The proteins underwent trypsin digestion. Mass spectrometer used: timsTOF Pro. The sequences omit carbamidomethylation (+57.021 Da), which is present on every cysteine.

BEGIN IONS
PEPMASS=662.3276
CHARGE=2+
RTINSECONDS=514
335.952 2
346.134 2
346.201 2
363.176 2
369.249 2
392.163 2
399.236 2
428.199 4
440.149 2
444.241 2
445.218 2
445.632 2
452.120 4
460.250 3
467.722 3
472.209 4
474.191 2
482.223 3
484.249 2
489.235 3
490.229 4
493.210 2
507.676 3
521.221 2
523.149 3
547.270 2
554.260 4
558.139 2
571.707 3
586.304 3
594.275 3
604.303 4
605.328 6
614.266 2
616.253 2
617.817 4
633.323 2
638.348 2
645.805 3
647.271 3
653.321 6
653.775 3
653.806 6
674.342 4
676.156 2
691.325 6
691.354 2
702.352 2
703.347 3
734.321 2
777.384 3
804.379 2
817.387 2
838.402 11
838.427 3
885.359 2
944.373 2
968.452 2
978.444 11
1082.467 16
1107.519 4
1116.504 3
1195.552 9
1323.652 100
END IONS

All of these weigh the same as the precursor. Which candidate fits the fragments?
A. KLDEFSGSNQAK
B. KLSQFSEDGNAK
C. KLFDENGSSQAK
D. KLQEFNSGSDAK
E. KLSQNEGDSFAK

Candidate A, KLDEFSGSNQAK. Matched b and y ions: 9 for A, 2 for B, 6 for C, 2 for D and 2 for E.

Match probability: 99%
Fragment matches: 346.134 int. SGSN | 460.250 y4 | 604.303 y6 | 605.328 a5 | 633.323 b5 | 653.321 precursor-18^2 | 653.806 precursor-17^2 | 691.325 y7 | 702.352 b6-18 | 777.384 b7 | 838.402 y8 | 978.444 b9 | 1082.467 y10 | 1195.552 y11 | 1323.652 precursor